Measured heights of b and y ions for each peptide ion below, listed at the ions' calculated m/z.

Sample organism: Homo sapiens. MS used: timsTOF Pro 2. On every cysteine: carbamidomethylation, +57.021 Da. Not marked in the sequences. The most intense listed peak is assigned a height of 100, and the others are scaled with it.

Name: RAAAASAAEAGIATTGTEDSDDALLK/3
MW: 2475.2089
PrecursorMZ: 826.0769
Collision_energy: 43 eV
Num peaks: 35
260.197 57 y(2)
299.183 30 b(3)
400.206 59 b(9)++
435.725 80 b(10)++
441.257 51 b(5)
444.318 36 y(4)
464.236 59 b(11)++
520.778 70 b(12)++
528.289 20 b(6)
553.764 67 y(10)++
556.296 59 b(13)++
559.345 28 y(5)
599.326 57 b(7)
606.820 46 b(14)++
632.799 82 y(12)++
670.363 43 b(8)
674.372 50 y(6)
761.404 45 y(7)
799.406 30 b(9)
858.413 20 b(19)++
870.443 64 b(10)
876.431 43 y(8)
927.464 90 b(11)
1005.474 60 y(9)
1040.548 47 b(12)
1106.521 100 y(10)
1111.585 48 b(13)
1163.543 35 y(11)
1165.559 13 b(25)++
1212.633 53 b(14)
1264.590 45 y(12)
1365.638 55 y(13)
1370.702 16 b(16)
1436.675 46 y(14)
1549.759 27 y(15)

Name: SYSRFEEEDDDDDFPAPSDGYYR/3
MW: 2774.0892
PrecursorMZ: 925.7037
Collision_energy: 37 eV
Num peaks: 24
385.677 5 b(6)++
429.193 64 y(7)++
513.238 49 y(9)++
586.772 49 y(10)++
673.294 19 y(5)
744.773 46 b(12)++
760.326 43 y(6)
770.347 22 b(6)
802.287 29 b(13)++
857.379 100 y(7)
875.821 65 b(14)++
924.348 8 b(15)++
928.416 23 y(8)
959.866 71 b(16)++
1003.382 5 y(17)++
1025.469 72 y(9)
1137.933 30 b(20)++
1143.459 34 b(9)
1172.537 5 y(10)
1219.464 35 b(21)++
1219.488 32 y(20)++
1258.486 24 b(10)
1263.004 5 y(21)++
1603.567 31 b(13)

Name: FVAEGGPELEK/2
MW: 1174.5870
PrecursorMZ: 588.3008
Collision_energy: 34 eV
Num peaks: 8
247.144 71 b(2)
504.245 44 b(5)
615.335 36 y(5)
672.356 55 y(6)
729.378 64 y(7)
858.420 39 y(8)
929.457 100 y(9)
1028.526 67 y(10)

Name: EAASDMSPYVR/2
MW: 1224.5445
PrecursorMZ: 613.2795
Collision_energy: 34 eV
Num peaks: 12
359.156 41 b(4)
437.251 70 y(3)
474.183 82 b(5)
534.303 100 y(4)
605.224 34 b(6)
621.336 57 y(5)
692.256 46 b(7)
752.376 68 y(6)
867.403 62 y(7)
954.435 60 y(8)
1025.472 22 y(9)
1096.509 37 y(10)

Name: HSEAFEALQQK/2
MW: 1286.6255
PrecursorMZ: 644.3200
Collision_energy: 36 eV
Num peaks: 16
225.098 41 b(2)
275.171 51 y(2)
403.230 45 y(3)
425.178 45 b(4)
516.314 23 y(4)
572.246 55 b(5)
587.351 39 y(5)
701.289 25 b(6)
716.394 53 y(6)
772.326 64 b(7)
863.462 52 y(7)
885.410 39 b(8)
934.499 51 y(8)
1013.469 100 b(9)
1063.542 57 y(9)
1150.574 52 y(10)

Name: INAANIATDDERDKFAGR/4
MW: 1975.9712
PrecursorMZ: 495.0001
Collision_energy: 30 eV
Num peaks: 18
299.171 30 b(3)
370.208 45 b(4)
450.246 22 y(4)
484.251 52 b(5)
489.759 56 y(8)++
547.273 40 y(9)++
578.341 22 y(5)
597.336 41 b(6)
604.786 35 y(10)++
655.310 100 y(11)++
690.829 50 y(12)++
693.368 41 y(6)
700.326 5 b(13)++
747.371 12 y(13)++
769.420 20 b(8)
804.392 41 y(14)++
839.911 36 y(15)++
875.429 27 y(16)++

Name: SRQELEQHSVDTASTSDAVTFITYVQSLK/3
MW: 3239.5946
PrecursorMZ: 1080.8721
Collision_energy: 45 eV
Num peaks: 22
475.287 70 y(4)
597.797 29 b(10)++
655.310 79 b(11)++
705.834 32 b(12)++
737.419 31 y(6)
741.353 60 b(13)++
743.368 9 b(6)
784.869 61 b(14)++
838.467 41 y(7)
878.908 39 b(16)++
936.422 83 b(17)++
951.551 38 y(8)
971.940 60 b(18)++
1021.475 100 b(19)++
1095.518 54 b(9)
1098.619 14 y(9)
1145.533 49 b(21)++
1199.667 43 y(10)
1202.075 44 b(22)++
1298.735 26 y(11)
1484.800 7 y(13)
1571.832 31 y(14)